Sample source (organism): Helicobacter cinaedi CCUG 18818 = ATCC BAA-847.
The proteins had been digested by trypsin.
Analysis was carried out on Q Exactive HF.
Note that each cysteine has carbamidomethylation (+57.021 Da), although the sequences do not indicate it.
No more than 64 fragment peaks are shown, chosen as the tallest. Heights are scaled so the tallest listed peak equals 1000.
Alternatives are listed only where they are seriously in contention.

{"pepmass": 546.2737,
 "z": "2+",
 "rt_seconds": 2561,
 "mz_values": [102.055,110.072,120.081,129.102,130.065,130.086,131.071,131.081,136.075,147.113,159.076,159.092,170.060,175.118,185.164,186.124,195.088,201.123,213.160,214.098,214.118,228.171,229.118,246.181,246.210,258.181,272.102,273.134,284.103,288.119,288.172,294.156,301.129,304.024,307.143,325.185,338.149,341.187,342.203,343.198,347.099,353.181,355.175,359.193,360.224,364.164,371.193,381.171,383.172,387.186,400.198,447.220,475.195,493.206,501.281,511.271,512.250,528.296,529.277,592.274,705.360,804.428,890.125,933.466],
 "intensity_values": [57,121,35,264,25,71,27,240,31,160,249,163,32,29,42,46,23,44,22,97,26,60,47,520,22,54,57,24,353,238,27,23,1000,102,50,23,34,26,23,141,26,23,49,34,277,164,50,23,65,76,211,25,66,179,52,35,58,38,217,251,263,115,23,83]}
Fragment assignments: 129.102 y1-H2O, 705.360 y6, 592.274 y5, 159.076 b2, 131.081 a2, 288.119 b3, 493.206 y4, 364.164 y3, 147.113 y1, 804.428 y7, 933.466 y8, 387.186 b4, 130.086 y1-NH3, 475.195 y4-H2O, 102.055 immonium E, 307.143 y2, 359.193 a4, 347.099 internal EGC, 342.203 internal EVI, 353.181 y6++
Match: SAEVIVEGCK (confidence 99%)
Modified residues: only the fixed ones | Chemical formula: C45H78N12O17S | Calculated mass: 1090.5329 Da | Matched intensity: 37% | From protein: Large ribosomal subunit protein uL24 (rplX, A0AAI8QGK7) | Position in protein: 33-42 | Measured neutral mass: 1090.533 Da